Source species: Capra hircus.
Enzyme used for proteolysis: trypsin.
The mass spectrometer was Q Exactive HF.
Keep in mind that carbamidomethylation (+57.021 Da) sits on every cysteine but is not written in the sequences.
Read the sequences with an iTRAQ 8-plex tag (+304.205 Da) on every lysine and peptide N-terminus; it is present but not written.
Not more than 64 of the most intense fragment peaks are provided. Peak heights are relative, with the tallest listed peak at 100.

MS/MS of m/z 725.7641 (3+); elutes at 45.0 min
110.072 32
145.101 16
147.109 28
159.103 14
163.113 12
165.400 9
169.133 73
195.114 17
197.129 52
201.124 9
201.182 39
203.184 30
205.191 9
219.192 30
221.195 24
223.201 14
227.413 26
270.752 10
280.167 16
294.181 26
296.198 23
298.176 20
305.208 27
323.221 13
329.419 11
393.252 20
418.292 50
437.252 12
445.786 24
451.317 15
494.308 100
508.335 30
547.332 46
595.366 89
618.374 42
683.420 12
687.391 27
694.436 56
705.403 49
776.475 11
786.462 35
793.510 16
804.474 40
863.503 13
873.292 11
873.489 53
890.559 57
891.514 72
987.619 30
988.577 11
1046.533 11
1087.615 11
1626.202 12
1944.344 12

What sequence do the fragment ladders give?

With a charge of 3+, the precursor at m/z 725.7641 amounts to 2174.270 Da as a neutral molecule.

y ladder (C-terminus first), start = water + proton (19.018):
y1 451.317: +432.299 = K(+304.21)
y2 508.335: +57.018 = G
y3 595.366: +87.031 = S
y4 694.436: +99.070 = V
y5 793.510: +99.074 = V
y6 890.559: +97.049 = P
y7 987.619: +97.060 = P
From the end of the y ladder to the whole peptide (MH+): 1187.66 = residues not identified by this step

b-ion series, N-terminus onward, starting at 1.007 (a proton):
b1 418.292: +417.285 = L/I with the terminal +304.21
b2 547.332: +129.040 = a mass that would fit E
b3 618.374: +71.042 = A
b4 705.403: +87.029 = S
b5 804.474: +99.071 = V
b6 891.514: +87.040 = S
b7 988.577: +97.063 = P

Between the cleavages of b 988.577 and y 987.619, by the precursor mass: 200.09 = a gap that may be A + E (this step gives no order)

Combined: L[129.040 Da]ASVSP[200.09 Da]PPVVSGK. These steps give only the mass of each gap. Each L may be isoleucine.

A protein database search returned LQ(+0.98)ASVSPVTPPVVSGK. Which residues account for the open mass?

Gap 129.040 -> Q(+0.98) (129.043)
Gap 200.09 -> VT (200.116)
Total: 2174.277 Da calculated, 2174.270 Da from the precursor.

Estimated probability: 0.99
Fragment matches:
| m/z | ion |
|---|---|
| 494.308 | y7^2 |
| 595.366 | y3 |
| 169.133 | PV-CO internal |
| 891.514 | b6 |
| 890.559 | y6 |
| 694.436 | y4 |
| 873.489 | b6-H2O |
| 197.129 | PV internal |
| 418.292 | b1 |
| 705.403 | b4 |
| 547.332 | b2 |
| 618.374 | b3 |
| 804.474 | b5 |
| 786.462 | b5-H2O |
| 987.619 | y7 |
| 508.335 | y2 |
| 687.391 | b4-H2O |
| 294.181 | PPV internal |
| 445.786 | y6^2 |
| 296.198 | PVV internal |
| 298.176 | PVT internal |
| 195.114 | PP internal |
| 280.167 | PVT-H2O internal |
| 793.510 | y5 |
| 451.317 | y1 |
| 776.475 | y5-NH3 |
| 1087.615 | b8 |
| 988.577 | b7 |
| 201.124 | VT internal |